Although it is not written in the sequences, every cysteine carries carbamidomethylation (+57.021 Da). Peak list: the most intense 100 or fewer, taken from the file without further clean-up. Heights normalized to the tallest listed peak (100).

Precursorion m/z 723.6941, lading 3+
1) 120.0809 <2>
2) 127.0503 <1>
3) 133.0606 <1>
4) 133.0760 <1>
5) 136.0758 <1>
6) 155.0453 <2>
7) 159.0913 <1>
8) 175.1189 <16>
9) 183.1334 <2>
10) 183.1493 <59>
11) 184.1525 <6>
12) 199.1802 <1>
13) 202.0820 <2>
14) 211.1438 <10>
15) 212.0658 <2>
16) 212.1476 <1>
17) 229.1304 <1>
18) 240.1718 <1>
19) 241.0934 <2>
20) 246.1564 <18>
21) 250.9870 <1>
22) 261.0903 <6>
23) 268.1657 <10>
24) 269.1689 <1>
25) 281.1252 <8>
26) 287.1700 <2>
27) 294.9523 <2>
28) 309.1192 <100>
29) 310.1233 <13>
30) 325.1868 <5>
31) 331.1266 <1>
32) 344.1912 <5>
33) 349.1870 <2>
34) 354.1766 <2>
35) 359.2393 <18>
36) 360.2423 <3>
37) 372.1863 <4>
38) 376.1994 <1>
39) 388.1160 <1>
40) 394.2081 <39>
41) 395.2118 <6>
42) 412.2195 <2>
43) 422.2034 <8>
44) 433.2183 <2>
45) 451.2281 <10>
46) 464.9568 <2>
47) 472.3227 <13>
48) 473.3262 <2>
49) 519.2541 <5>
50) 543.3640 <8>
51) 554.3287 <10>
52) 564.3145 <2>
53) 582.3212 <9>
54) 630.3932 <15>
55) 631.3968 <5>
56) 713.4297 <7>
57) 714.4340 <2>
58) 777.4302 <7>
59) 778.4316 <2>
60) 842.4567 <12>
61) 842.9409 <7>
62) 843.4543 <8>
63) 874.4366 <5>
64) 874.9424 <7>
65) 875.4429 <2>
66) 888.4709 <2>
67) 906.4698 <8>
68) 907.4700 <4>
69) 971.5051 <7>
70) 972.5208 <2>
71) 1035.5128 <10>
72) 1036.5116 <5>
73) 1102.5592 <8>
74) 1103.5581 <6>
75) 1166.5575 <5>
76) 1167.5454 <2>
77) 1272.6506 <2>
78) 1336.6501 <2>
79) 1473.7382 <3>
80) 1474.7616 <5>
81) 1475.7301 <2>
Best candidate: GN(-nh3)GPLPLGGSGLMEEM(ox)SALLAR 0.70
Neutral mass: 2168.060 Da
What each peak is:
m/z 309.1192: b(4)
m/z 183.1493: int PL-CO
m/z 394.2081: a(5)
m/z 246.1564: y(2)
m/z 359.2393: y(3)
m/z 175.1189: y(1)
m/z 630.3932: y(6)
m/z 310.1233: b(4)+i
m/z 472.3227: y(4)
m/z 268.1657: int GPL
m/z 1035.5128: y(9)
m/z 211.1438: int PL
m/z 543.3640: y(5)
m/z 281.1252: a(4)
m/z 1102.5592: y(10)-CH4SO
m/z 906.4698: y(8)
m/z 422.2034: b(5)
m/z 777.4302: y(7)
m/z 713.4297: y(7)-CH4SO
m/z 874.9424: y(17)²⁺+i
m/z 395.2118: a(5)+i
m/z 1103.5581: y(10)-CH4SO+i
m/z 261.0903: int ME
m/z 184.1525: int PL-CO+i
m/z 325.1868: int PLGG
m/z 1166.5575: y(10)
m/z 1036.5116: y(9)+i
m/z 874.4366: y(17)²⁺
m/z 519.2541: b(6)
m/z 631.3968: y(6)+i
m/z 907.4700: y(8)+i
m/z 1473.7382: y(15)-CH4SO
m/z 360.2423: y(3)+i
m/z 202.0820: int GGS
m/z 714.4340: y(7)-CH4SO+i
m/z 412.2195: int PLGGS
m/z 473.3262: y(4)+i
m/z 778.4316: y(7)+i
m/z 1336.6501: y(12)
m/z 875.4429: y(17)²⁺+2i
m/z 888.4709: y(8)-H2O
m/z 155.0453: b(2)
m/z 212.0658: b(3)
m/z 212.1476: int PL+i
m/z 229.1304: y(2)-NH3
m/z 269.1689: int GPL+i
m/z 127.0503: a(2)

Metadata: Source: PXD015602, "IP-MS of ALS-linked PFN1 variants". The sample was obtained from Homo sapiens. Digestion was done with trypsin. Instrument used: Q Exactive. Fragmentation used: HCD.